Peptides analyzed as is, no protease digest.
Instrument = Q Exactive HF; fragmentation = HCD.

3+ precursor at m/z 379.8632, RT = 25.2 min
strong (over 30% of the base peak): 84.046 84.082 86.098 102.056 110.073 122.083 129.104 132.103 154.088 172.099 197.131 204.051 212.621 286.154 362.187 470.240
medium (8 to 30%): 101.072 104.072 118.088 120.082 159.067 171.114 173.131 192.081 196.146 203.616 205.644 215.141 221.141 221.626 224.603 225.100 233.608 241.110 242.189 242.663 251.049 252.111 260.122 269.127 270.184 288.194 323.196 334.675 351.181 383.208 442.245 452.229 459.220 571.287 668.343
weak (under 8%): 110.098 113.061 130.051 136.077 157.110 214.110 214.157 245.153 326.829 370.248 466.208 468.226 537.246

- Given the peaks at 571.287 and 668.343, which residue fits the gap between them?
  A residue mass of 97.053, that of proline (P), matches the observed gap of 97.056.

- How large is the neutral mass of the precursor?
  1136.568 Da, the result of (m/z minus 1.00728) times 3.

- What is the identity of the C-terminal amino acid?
  Leucine or isoleucine (L/I).

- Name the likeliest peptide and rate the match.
  REPSPGSHSAL
Conf.: confident

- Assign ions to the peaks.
  132.103,y1
571.287,y6
668.343,y7
334.675,y7++
286.154,b2
383.208,b3
470.240,b4
468.226,b9++
269.127,b2-NH3
452.229,b4-H2O
459.220,b9-H2O++
442.245,a4
466.208,internal PGSHS
537.246,internal PGSHSA
84.046,imm E-H2O
86.098,imm L/I
102.056,imm E
110.073,imm H

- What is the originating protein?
  Centrosomal protein of 72 kDa (CEP72, Q9P209), residues 401 to 411.